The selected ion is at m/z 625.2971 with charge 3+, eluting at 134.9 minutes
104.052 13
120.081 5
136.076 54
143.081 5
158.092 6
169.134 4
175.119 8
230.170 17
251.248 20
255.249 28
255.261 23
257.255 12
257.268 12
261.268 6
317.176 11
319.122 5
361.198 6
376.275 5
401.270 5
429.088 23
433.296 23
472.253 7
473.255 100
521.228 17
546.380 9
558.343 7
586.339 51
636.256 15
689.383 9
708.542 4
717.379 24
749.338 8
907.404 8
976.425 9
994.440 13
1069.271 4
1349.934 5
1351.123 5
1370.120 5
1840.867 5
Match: [+229.1629]-GADIMYSGTIDC[+57.0215]WR (prob. 0.55) / [+229.1629]-GADIMYSGTLDC[+57.0215]WR (prob. 0.40)
Leucine and isoleucine cannot be told apart here.
Peak annotations (best match):
| m/z | ion |
|---|---|
| 175.119 | y1 |
| 361.198 | y2 |
| 521.228 | y3 |
| 636.256 | y4 |
| 749.338 | y5 |
| 907.404 | y7 |
| 994.440 | y8 |
| 473.255 | b3 |
| 586.339 | b4 |
| 717.379 | b5 |
| 158.092 | y1-NH3 |
| 976.425 | y8-H2O |
| 558.343 | a4 |
| 689.383 | a5 |
| 104.052 | imm. M |
| 136.076 | imm. Y |
| 230.170 | tag ion |

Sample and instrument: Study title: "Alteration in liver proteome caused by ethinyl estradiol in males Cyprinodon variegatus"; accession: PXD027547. Sample organism: Cyprinodon variegatus. Sample details: run type: fraction series; material: liver; sex: male; TMT mix: 5 ethinyl estradiol 100 ng/L pools and 5 solvent control (DMSO) pools; time: 7 days exposure. The enzyme used for digestion was trypsin. Which instrument? LTQ Orbitrap Elite.